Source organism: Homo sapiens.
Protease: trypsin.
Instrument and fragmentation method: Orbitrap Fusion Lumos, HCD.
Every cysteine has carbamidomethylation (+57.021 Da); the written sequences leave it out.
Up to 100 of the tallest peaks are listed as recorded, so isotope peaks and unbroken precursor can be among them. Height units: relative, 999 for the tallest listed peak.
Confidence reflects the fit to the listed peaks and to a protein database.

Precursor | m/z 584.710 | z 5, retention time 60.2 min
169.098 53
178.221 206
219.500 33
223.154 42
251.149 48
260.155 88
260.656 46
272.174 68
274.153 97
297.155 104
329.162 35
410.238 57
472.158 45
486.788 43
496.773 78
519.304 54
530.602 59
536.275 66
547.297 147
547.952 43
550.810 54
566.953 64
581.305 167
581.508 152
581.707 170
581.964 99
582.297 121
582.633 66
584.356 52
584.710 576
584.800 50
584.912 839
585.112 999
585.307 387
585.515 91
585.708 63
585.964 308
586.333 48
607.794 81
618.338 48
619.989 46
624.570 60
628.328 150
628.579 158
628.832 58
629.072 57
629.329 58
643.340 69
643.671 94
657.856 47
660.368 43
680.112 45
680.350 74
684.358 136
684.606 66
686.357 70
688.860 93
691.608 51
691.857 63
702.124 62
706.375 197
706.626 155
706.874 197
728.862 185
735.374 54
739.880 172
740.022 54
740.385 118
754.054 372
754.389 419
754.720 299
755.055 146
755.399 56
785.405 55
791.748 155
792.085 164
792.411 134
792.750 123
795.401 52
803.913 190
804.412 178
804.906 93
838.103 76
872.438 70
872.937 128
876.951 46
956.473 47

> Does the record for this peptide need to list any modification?
No, there is none to report.

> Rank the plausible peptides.
PAQLHIGFQALHQFCAQHGRPPRPR - confident, 99%

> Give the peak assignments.
y2 = 272.174 | y8^2+ = 486.788 | y9^2+ = 550.810 | y10^2+ = 586.333 | y12^2+ = 739.880 | y13^2+ = 803.913 | y13^3+ = 536.275 | y14^2+ = 872.438 | y14^3+ = 581.964 | y16^3+ = 643.340 | y19^3+ = 754.054 | y20^3+ = 791.748 | b2 = 169.098 | b3 = 297.155 | b4 = 410.238 | b5 = 547.297 | b5^2+ = 274.153 | b9^2+ = 496.773 | y13-NH3^2+ = 795.401 | a5 = 519.304 | parent-NH3^5+ = 581.305 | parent^5+ = 584.710 | parent-NH3^5+ isotope = 581.508 | parent-NH3^5+ 2nd isotope = 581.707 | y14^3+ isotope = 582.297 | y14^3+ 2nd isotope = 582.633 | parent^5+ isotope = 584.912 | parent^5+ 2nd isotope = 585.112 | parent^5+ 3rd isotope = 585.307 | y16^3+ isotope = 643.671 | y12^2+ isotope = 740.385 | y19^3+ isotope = 754.389 | y19^3+ 2nd isotope = 754.720 | y19^3+ 3rd isotope = 755.055 | y20^3+ isotope = 792.085 | y13^2+ isotope = 804.412 | y13^2+ 2nd isotope = 804.906 | y14^2+ isotope = 872.937

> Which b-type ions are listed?
b2, b3, b4, b5 and b9.

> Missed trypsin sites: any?
Missed sites: 0.

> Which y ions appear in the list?
y2, y8, y9, y10, y12, y13, y14, y16, y19 and y20.